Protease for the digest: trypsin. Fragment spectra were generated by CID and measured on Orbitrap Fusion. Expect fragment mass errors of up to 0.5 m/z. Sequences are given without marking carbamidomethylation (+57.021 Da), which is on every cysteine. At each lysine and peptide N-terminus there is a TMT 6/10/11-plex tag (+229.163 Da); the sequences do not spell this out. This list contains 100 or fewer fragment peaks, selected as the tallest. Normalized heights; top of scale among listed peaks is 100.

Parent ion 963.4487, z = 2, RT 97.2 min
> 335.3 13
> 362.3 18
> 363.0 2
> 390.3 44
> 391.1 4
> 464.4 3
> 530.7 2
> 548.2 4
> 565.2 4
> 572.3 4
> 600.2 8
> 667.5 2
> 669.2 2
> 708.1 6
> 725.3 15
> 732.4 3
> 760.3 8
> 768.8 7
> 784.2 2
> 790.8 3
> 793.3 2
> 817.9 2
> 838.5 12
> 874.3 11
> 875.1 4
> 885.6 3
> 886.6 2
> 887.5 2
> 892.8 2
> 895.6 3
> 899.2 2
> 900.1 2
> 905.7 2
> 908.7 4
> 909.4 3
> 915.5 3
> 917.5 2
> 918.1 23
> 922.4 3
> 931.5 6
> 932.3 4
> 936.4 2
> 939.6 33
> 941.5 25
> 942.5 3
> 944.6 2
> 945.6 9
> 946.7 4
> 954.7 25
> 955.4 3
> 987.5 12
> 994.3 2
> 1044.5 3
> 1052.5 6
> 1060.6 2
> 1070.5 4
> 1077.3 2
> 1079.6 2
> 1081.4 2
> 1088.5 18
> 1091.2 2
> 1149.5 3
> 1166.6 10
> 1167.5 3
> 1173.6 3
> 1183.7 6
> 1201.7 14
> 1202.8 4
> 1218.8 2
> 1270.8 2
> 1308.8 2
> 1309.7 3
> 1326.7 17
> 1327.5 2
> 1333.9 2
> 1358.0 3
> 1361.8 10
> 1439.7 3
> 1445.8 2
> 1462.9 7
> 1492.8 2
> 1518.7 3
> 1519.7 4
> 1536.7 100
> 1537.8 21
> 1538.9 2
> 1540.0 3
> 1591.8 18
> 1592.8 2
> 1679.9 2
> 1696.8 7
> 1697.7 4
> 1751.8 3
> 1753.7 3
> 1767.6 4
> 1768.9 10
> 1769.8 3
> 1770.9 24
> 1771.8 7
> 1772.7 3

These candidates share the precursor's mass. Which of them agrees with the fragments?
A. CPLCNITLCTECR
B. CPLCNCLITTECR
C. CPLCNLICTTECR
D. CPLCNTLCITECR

Option A. Count of matched b and y ions: 23 for A, 18 for B, 19 for C and 19 for D.

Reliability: very strong, 99%
Labelled peaks: 1536.7 [y(12)+], 390.3 [b(1)+], 939.6 [y(7)+], 954.7 [precursor-H2O++], 1537.8 [y(12)+ M+1], 362.3 [a(1)+], 1591.8 [b(11)+], 1088.5 [b(7)+], 1326.7 [y(10)+], 725.3 [y(5)+], 1201.7 [b(8)+], 335.3 [y(2)+], 838.5 [y(6)+], 987.5 [b(6)+], 874.3 [b(5)+], 1361.8 [b(9)+], 1166.6 [y(9)+], 760.3 [b(4)+], 600.2 [b(3)+], 1462.9 [b(10)+], 768.8 [y(12)++], 1052.5 [y(8)+], 1183.7 [b(8)-H2O+], 391.1 [b(1)+ M+1], 548.2 [y(4)-NH3+], 875.1 [b(5)+ M+1], 1202.8 [b(8)+ M+1], 1070.5 [b(7)-H2O+], 565.2 [y(4)+], 572.3 [a(3)+], 1519.7 [y(12)-NH3+], 922.4 [y(7)-NH3+], 1149.5 [y(9)-NH3+], 1439.7 [y(11)+], 732.4 [a(4)+], 1518.7 [y(12)-H2O+], 464.4 [y(3)+], 1309.7 [y(10)-NH3+], 1173.6 [a(8)+], 1751.8 [b(12)+], 1167.5 [y(9)+ M+1], 1445.8 [b(10)-NH3+], 1592.8 [b(11)+ M+1]